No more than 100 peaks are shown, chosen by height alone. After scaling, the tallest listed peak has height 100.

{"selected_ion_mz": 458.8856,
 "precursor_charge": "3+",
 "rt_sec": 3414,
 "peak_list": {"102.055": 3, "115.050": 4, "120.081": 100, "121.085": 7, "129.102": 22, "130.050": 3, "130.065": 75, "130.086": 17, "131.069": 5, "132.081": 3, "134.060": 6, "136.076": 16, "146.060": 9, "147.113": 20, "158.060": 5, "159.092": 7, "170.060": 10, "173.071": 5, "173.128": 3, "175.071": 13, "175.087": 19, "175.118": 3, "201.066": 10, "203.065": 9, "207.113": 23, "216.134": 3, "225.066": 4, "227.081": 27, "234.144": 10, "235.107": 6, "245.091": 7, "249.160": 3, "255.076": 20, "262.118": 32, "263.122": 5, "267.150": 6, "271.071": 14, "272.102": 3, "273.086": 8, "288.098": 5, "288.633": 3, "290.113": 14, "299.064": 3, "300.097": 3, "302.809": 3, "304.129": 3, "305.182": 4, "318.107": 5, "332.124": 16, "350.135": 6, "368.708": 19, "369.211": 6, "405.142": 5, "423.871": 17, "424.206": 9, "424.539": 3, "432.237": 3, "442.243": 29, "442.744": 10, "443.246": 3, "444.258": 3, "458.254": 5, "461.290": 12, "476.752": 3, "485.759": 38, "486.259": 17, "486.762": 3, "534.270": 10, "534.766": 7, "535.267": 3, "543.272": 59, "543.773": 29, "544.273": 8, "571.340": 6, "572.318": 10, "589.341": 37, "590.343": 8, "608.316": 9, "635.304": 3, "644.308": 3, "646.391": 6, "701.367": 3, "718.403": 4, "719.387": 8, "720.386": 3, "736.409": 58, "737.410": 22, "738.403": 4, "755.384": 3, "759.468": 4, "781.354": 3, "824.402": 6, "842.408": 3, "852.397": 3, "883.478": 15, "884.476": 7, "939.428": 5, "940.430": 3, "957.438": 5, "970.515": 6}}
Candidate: SW[Oxidation]DSFFQRASK - 90%
Calculated mass: 1373.6364 Da
Bonds covered: 9 of 10
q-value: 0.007
Organism: Mus musculus
Precursor neutral mass: 1373.635 Da
Marked peaks: 120.081 imm F; 543.272 y9²⁺; 736.409 y6; 485.759 y8²⁺; 589.341 y5; 262.118 a2; 543.773 y9²⁺ isotope; 442.243 y7²⁺; 207.113 SF-CO internal; 129.102 y1-H2O; 737.410 y6 isotope; 147.113 y1; 368.708 y6²⁺; 130.086 y1-NH3; 486.259 y8²⁺ isotope; 332.124 DSF-H2O internal; 883.478 y7; 290.113 b2; 175.071 DS-CO internal; 534.270 y9-H2O²⁺; 442.744 y7²⁺ isotope; 234.144 y2; 572.318 y5-NH3; 203.065 DS internal; 590.343 y5 isotope; 544.273 y9²⁺ 2nd isotope; 719.387 y6-NH3; 121.085 imm F isotope; 159.092 imm W; 884.476 y7 isotope; 350.135 DSF internal; 369.211 y6²⁺ isotope; 235.107 SF internal; 970.515 y8; 318.107 W[Oxidation]D internal; 263.122 a2 isotope; 405.142 b3; 305.182 y3; 718.403 y6-H2O; 486.762 y8²⁺ 2nd isotope; 644.308 y10²⁺; 443.246 y7²⁺ 2nd isotope; 476.752 y8-H2O²⁺; 272.102 b2-H2O; 216.134 y2-H2O; 432.237 FQR internal; 635.304 y10-H2O²⁺; 444.258 y4-NH3; 720.386 y6-NH3 isotope

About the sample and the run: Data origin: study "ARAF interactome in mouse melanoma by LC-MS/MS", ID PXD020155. The sample comes from Mus musculus. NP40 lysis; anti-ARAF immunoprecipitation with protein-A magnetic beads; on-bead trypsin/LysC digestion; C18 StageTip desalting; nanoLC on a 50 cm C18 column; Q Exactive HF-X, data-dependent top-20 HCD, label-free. Sample conditions: strain: NRAS-mutated mouse melanoma cells; material: cultured melanoma cells; medium: HAM F-12 with 10% fetal bovine serum; extract: anti-ARAF immunoprecipitation, on-bead tryptic digest. The proteins were cleaved with trypsin. Fragmentation was carried out by HCD, with Q Exactive HF-X as the instrument.